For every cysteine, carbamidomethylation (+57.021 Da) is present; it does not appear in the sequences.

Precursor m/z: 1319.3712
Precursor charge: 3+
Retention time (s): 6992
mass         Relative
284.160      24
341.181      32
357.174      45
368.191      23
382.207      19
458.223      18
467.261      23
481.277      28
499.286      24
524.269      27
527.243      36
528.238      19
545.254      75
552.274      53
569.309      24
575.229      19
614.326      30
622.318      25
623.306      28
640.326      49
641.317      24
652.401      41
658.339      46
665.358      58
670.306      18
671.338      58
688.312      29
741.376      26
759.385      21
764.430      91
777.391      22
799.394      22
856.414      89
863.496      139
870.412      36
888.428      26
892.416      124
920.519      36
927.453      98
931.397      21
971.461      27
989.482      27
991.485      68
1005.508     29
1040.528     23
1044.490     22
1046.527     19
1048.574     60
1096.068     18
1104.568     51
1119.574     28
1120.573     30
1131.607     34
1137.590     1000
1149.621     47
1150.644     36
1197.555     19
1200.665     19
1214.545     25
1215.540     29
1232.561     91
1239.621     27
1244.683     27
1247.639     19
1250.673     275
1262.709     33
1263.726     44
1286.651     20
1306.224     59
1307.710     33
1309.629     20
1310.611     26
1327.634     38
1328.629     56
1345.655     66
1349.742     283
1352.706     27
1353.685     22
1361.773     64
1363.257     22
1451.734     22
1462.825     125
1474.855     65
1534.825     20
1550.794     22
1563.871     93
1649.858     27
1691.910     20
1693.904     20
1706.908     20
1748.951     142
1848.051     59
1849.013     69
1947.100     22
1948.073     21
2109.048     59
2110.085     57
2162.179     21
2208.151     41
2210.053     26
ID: TTVNEITETNEIPNPDKLVVGQTIVIPIAGQFYDVK, 99%
PTMs: none
Elemental formula: C178H287N43O58
Monoisotopic mass: 3955.0830 Da
Precursor mass error: +2.2 ppm
Intensity explained: 68%
Bond coverage: 22 of 35
Protein match: Spore peptidoglycan hydrolase (BATR1942_18690, A0ABN3ZFU9)
Residues: 16-51
Protein's organism: Bacillus atrophaeus
Residues the ladder does not order: T1-E5, N10-E11, P13-N14, P15-L18, G21-Q22, Y33-K36
Interpreted peaks:
  284.160 b3-H2O
  341.181 int. PDK
  357.174 int. NEI
  458.223 int. NEIT
  467.261 int. PIAGQ
  524.269 y4
  527.243 b5-H2O
  545.254 b5
  552.274 int. PNPDK
  614.326 int. PIAGQF
  640.326 b6-H2O
  641.317 b6-NH3
  652.401 int. PDKLVV
  658.339 b6
  665.358 int. PNPDKL
  671.338 y5
  741.376 b7-H2O
  759.385 b7
  799.394 y6
  856.414 y7
  870.412 b8-H2O
  888.428 b8
  927.453 y8
  971.461 b9-H2O
  989.482 b9
  1005.508 b18++
  1040.528 y9
  1046.527 b19-NH3++
  1096.068 b20-NH3++
  1104.568 b20++
  1119.574 y10-H2O
  1120.573 y10-NH3
  1137.590 y10
  1200.665 y22++
  1214.545 b11-H2O
  1215.540 b11-NH3
  1232.561 b11
  1247.639 b23++
  1250.673 y11
  1306.224 y24++
  1327.634 b12-H2O
  1328.629 b12-NH3
  1345.655 b12
  1349.742 y12
  1462.825 y13
  1534.825 y28++
  1563.871 y14
  1649.858 y30++
  1748.951 y16
  1947.100 y18
  2109.048 b19
  2208.151 b20

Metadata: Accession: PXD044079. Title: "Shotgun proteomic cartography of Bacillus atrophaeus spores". Sample from Bacillus atrophaeus ATCC 9372. Conditions of this sample: strain: ATCC 9372; material: spores; extract: SDS-PAGE single band, trypsin digest. Protein cleavage by trypsin. Acquisition instrument: Q Exactive HF.